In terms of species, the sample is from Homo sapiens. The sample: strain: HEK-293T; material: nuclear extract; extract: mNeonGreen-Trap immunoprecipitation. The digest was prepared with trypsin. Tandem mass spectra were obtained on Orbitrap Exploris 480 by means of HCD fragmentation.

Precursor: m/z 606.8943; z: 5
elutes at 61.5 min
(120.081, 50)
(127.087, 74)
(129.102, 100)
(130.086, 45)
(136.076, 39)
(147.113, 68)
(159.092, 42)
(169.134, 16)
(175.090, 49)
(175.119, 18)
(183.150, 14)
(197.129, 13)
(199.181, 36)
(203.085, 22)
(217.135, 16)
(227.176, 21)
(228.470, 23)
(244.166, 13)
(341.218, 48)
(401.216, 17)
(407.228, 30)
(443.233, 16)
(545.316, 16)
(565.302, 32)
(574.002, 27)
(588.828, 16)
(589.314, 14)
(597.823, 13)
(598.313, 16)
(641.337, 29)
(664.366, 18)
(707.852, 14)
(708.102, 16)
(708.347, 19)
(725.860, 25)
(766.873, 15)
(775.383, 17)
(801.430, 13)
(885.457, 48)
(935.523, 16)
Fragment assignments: 120.08 (immonium F), 129.10 (y1-H2O), 130.09 (y1-NH3), 136.08 (immonium Y), 147.11 (y1), 401.22 (y7²⁺), 407.23 (y3), 565.30 (y5), 664.37 (y6), 766.87 (y13-NH3²⁺), 775.38 (y13²⁺), 801.43 (y7)
Top candidate: MSECLLKAM(ox)LNCKTFEELEHVSAPYK
Assignment confidence: toss-up
Close rivals: M(ox)SECLLKAMLNCKTFEELEHVSAPYK (long shot)
These differ only in where the modification sits.